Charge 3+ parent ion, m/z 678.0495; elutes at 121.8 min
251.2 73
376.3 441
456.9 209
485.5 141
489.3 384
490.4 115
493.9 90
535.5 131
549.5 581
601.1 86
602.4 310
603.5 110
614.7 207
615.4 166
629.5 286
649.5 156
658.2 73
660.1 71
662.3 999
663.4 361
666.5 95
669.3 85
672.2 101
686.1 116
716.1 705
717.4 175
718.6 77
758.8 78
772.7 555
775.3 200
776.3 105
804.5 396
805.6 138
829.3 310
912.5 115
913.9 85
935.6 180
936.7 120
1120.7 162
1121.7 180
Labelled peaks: 376.3 [y1]; 489.3 [y2]; 602.4 [y3]; 717.4 [y4]; 804.5 [y5]; 935.6 [y6]; 1120.7 [y8]; 629.5 [y9^2+]; 686.1 [y10^2+]; 662.3 [b4]; 775.3 [b5]; 912.5 [b6]; 456.9 [b6^2+]; 485.5 [b7^2+]; 549.5 [b8^2+]; 614.7 [b9^2+]; 658.2 [b10^2+]; 716.1 [b11^2+]; 772.7 [b12^2+]; 829.3 [b13^2+]; 649.5 [b10-18^2+]; 672.2 [p-18^3+]; 603.5 [y3 iso1]; 663.4 [b4 iso1]; 718.6 [y4 iso1]; 776.3 [b5 iso1]; 805.6 [y5 iso1]; 936.7 [y6 iso1]
Candidate: [TMT6plex]-IFGDIHGQMSDLIK[TMT6plex]
Probability: 99%
Mods: a TMT 6/10/11-plex tag on the N-terminus and a TMT 6/10/11-plex tag on K14 | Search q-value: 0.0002 | Protein match: Serine/threonine-protein phosphatase PP1 isozyme 9 (PAPYR_125, A0ABQ8UUX6) | Position in protein: 510-523 | Order not fixed by the main ion series: I1-D4

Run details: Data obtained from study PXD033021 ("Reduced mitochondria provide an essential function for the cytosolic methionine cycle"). The sample was taken from Paratrimastix pyriformis. Sample conditions: material: cells; tmt channels: differential centrifugation subcellular fractions (LOPIT). Proteins were subjected to digestion with trypsin. MS2 spectra: CID, acquired on Orbitrap Fusion. Fragments were measured at unit resolution, so match them within 0.5 m/z.